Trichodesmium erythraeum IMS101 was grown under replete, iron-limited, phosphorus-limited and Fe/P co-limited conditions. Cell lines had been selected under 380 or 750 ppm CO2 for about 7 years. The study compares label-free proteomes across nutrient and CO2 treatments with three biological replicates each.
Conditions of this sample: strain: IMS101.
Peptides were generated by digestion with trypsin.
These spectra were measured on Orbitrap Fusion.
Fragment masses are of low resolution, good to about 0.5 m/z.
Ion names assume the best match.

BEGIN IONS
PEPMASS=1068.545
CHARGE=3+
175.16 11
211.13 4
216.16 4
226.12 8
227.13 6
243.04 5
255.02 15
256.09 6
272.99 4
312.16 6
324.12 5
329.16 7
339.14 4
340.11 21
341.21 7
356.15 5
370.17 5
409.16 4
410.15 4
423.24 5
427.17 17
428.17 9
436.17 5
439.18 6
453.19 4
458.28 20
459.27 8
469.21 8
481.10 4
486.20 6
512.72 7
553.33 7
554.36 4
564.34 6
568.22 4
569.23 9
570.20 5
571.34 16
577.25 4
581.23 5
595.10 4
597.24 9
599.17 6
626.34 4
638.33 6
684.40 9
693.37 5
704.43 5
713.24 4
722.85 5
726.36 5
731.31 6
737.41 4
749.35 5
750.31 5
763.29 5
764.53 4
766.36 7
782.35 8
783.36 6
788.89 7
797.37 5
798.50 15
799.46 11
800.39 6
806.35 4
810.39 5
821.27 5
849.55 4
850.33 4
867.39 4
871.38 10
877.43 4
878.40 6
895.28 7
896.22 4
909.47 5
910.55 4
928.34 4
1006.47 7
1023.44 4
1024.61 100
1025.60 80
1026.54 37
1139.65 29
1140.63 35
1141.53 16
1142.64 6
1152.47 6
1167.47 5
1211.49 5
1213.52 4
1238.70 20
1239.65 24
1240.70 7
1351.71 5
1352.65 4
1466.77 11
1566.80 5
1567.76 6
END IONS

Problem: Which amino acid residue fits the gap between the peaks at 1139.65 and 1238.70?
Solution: Gap of 99.05 observed, consistent with residue mass 99.07 for valine (V).

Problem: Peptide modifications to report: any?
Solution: Yes, it has acetylation on the N-terminus.

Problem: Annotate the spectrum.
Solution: y1 175.16; y4 458.28; y5 571.34; y6 684.40; y7 798.50; y9 1024.61; y10 1139.65; y11 1238.70; y12 1351.71; y14 1566.80; b5 599.17; b6 713.24; y5-H2O 553.33; b2-H2O 255.02; b3-H2O 356.15; b4-H2O 453.19; b5-H2O 581.23; b7-H2O 782.35; y4 13C 459.27; y9 13C 1025.60; y12 13C 1352.65; y14 13C 1567.76

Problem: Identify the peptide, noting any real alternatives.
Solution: [Acetyl]-TETPQNSPNQEQQLTNLVDPENLIGLLR (99%)

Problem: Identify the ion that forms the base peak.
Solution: The identity of the m/z 1024.61 peak is y9: the last 9 residues (PENLIGLLR), charge 1+.

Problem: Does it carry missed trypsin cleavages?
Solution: Zero missed sites.

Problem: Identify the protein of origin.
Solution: RuBisCO accumulation factor 1 (raf1, Q10XM9), residues 2 to 29.